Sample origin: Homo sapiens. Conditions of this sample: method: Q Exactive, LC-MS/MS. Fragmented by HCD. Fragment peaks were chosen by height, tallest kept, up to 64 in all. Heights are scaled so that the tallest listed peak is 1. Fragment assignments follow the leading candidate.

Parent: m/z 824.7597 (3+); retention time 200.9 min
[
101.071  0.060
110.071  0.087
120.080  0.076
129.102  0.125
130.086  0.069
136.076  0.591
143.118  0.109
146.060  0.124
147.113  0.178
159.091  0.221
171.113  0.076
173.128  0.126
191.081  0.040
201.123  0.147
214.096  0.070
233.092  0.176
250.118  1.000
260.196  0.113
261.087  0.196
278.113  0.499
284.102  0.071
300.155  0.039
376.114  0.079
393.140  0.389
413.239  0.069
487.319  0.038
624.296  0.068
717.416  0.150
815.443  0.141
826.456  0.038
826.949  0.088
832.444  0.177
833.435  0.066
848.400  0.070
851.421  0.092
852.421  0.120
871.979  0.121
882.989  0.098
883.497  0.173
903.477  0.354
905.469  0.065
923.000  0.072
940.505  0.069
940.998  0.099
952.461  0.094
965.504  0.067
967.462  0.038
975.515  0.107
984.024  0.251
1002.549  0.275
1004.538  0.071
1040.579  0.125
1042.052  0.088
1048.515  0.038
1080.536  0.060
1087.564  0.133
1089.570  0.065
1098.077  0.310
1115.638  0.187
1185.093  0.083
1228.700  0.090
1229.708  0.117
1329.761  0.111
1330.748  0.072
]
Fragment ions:
- a2, 250.12
- Y immonium, 136.08
- b2, 278.11
- b3, 393.14
- y8, 903.48
- y20^2, 1098.08
- y9, 1002.55
- y18^2, 984.02
- b2-NH3, 261.09
- y10, 1115.64
- y1, 147.11
- y7, 832.44
- y16^2 iso1, 883.50
- y6, 717.42
- internal IS, 201.12
- internal IS-CO, 173.13
- y19^2, 1040.58
- y1-H2O, 129.10
- y11 iso1, 1229.71
- y2, 260.20
- y12, 1329.76
- internal LG-CO, 143.12
- y18-NH3^2, 975.52
- y16^2, 882.99
- y11, 1228.70
- H immonium, 110.07
- b3-NH3, 376.11
- internal LG, 171.11
- y17^2, 940.51
- y1-NH3, 130.09
- y20-NH3^2, 1089.57
- Q immonium, 101.07
- y4, 487.32
- y15^2, 826.46
First choice: NYDISDLGQHTLIVADTENLLK
Assignment confidence: 99%
Modifications: none
Elemental formula: C108H174N28O38
Monoisotopic mass: 2471.2544 Da
Intensity explained: 71%
Backbone bonds with an ion: 16 of 21
Source protein: Dolichyl-diphosphooligosaccharide--protein glycosyltransferase 48 kDa subunit (DDOST, P39656)
Organism: Homo sapiens
Neutral mass: 2471.257 Da
Order not fixed by the main ion series: N1-Y2, G8-H10, T17-E18, N19-L20